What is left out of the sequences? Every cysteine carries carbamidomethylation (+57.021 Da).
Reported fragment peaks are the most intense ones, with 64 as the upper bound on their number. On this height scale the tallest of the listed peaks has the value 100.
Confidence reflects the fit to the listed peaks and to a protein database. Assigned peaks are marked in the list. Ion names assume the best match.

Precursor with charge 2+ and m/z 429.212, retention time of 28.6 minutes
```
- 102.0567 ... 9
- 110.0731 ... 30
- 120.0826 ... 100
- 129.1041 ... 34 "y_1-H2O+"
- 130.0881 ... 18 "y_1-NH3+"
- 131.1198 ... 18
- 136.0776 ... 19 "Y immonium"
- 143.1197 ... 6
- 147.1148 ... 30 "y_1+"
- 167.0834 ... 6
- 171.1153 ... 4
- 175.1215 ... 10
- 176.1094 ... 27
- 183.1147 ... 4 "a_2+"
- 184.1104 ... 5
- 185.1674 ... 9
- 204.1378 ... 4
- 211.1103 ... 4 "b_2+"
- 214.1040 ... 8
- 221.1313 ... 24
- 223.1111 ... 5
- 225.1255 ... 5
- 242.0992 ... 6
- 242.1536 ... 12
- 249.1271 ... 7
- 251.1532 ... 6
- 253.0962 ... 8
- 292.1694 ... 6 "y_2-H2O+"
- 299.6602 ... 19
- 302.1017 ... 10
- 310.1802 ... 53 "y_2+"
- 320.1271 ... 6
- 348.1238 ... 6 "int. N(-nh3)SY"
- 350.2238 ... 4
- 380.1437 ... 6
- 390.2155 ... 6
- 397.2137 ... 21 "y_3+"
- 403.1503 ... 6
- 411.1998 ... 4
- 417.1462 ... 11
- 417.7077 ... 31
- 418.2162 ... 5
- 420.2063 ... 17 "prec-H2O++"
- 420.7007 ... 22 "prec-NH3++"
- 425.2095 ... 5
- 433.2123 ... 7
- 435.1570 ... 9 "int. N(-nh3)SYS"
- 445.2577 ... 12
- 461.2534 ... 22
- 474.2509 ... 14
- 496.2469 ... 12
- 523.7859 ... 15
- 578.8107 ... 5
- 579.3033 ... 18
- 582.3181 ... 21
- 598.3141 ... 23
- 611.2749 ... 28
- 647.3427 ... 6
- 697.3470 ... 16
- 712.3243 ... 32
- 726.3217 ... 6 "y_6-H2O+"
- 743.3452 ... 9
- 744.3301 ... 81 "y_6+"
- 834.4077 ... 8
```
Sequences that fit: {"IN(-nh3)SYSYK": "75%", "something else": "25%"}
Neutral mass: 856.409 Da

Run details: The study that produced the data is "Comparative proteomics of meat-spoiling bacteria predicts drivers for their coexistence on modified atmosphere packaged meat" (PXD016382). Proteins were proteolysed with trypsin. The instrument in this experiment was Q Exactive HF-X; ions were fragmented by HCD.